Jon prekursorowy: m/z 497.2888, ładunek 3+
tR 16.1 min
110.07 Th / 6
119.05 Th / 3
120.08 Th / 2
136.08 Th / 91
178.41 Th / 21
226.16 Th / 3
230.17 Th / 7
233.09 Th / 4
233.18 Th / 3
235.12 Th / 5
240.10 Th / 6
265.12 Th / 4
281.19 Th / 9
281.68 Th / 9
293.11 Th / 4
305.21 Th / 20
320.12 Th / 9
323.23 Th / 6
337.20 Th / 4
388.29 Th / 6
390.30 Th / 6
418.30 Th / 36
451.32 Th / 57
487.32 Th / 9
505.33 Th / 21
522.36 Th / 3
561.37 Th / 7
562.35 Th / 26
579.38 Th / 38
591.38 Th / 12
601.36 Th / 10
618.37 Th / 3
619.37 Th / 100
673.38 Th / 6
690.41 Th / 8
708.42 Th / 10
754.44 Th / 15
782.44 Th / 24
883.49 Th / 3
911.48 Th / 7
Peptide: (tmtpro)-LSNYEQK(tmtpro)
P(correct): 99%
Alternatives: none
Mass error: +0.8 ppm; Species: Homo sapiens; Residues whose order the peaks leave open: none
Assignments:
136.08  immonium Y
226.16  y(1)++
265.12  int. YE-CO
281.68  y(2)-NH3++
293.11  int. YE
305.21  intact tag
390.30  a(1)
418.30  b(1)
451.32  y(1)
487.32  b(2)-H2O
505.33  b(2)
561.37  y(2)-H2O
562.35  y(2)-NH3
579.38  y(2)
591.38  a(3)
601.36  b(3)-H2O
619.37  b(3)
690.41  y(3)-H2O
708.42  y(3)
754.44  a(4)
782.44  b(4)
883.49  a(5)
911.48  b(5)

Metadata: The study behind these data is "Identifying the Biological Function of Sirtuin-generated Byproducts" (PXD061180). The sample was sourced from Homo sapiens. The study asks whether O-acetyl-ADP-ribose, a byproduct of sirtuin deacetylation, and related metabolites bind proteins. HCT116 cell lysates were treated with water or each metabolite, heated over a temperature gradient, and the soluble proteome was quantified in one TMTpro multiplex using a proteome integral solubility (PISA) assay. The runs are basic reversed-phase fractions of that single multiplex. Sample conditions: strain: HCT116; material: cell lysate; extract: soluble fraction after 48-58 °C heat gradient; multiplexed treatments: water control, O-acetyl-ADP-ribose, ADP-ribose, nicotinamide, NAD, AMP (1 mM each). Cleavage enzyme: trypsin. Tandem mass spectra were obtained on Orbitrap Fusion Lumos by means of HCD fragmentation.